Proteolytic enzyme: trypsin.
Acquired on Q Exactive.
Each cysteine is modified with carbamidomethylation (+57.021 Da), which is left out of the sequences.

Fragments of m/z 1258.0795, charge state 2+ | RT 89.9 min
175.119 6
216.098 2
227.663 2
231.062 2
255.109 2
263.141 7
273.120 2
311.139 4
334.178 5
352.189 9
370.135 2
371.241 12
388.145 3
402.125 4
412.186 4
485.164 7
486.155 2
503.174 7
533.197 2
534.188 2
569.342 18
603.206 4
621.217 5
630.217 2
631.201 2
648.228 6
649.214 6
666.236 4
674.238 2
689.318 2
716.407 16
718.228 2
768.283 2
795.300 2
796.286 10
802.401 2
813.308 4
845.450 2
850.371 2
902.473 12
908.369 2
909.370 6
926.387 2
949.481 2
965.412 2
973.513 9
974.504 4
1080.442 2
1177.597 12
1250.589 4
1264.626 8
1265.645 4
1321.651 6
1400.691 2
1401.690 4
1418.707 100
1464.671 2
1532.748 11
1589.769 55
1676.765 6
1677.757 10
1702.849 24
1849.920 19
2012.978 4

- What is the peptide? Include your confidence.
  {"DDGNTYFLGNPGSGFAGEFPTPVR": "high"}

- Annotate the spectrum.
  {"y1": 175.119, "internal-NT": 216.098, "b2": 231.062, "internal-GNT-H2O": 255.109, "internal-GNT": 273.120, "internal-YF": 311.139, "y3": 371.241, "internal-DGNT": 388.145, "b4": 402.125, "internal-TYF": 412.186, "b5-H2O": 485.164, "b5": 503.174, "y5": 569.342, "b6-H2O": 648.228, "b6-NH3": 649.214, "b6": 666.236, "y6": 716.407, "b7-H2O": 795.300, "b7-NH3": 796.286, "b7": 813.308, "y7": 845.450, "y8": 902.473, "b8-H2O": 908.369, "b8-NH3": 909.370, "b8": 926.387, "y9": 973.513, "y11": 1177.597, "y12": 1264.626, "y13": 1321.651, "y14-H2O": 1400.691, "y14-NH3": 1401.690, "y14": 1418.707, "y15": 1532.748, "y16": 1589.769, "y17": 1702.849, "y18": 1849.920, "y19": 2012.978}

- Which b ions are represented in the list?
  b2, b4, b5, b6, b7 and b8.